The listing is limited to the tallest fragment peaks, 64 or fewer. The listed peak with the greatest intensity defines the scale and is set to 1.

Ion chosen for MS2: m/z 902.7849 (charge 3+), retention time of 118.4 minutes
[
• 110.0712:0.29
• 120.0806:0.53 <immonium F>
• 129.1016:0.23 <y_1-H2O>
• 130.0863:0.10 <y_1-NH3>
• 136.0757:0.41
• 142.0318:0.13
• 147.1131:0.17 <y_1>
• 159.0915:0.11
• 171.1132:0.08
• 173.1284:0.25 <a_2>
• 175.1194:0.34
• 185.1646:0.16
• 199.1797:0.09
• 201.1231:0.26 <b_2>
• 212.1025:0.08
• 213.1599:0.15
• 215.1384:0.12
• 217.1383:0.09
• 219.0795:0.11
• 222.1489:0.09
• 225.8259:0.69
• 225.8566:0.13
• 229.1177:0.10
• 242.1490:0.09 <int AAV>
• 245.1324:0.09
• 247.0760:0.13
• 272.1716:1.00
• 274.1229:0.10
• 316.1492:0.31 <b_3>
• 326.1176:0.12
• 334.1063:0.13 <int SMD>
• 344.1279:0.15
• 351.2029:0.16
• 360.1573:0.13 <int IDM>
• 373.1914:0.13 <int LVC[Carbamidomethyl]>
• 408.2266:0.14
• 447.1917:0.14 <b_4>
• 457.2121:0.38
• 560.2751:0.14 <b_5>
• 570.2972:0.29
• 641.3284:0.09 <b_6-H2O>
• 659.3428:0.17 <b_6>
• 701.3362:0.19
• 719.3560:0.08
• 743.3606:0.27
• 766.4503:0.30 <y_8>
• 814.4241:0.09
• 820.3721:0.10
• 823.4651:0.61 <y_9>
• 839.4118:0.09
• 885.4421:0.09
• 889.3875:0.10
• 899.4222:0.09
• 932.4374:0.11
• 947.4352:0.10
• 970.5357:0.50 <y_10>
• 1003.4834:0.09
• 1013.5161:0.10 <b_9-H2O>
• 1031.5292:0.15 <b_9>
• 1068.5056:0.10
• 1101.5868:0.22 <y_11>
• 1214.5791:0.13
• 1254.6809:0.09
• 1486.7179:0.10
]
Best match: SIDMLVC[Carbamidomethyl]LVSMDIQMFGPD[Dehydrated]ALAAVK, probability 35%
Neutral mass: 2705.333 Da

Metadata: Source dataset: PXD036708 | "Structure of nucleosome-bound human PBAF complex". Source species: Homo sapiens. Protease: trypsin. Spectra from Q Exactive, fragmentation method HCD.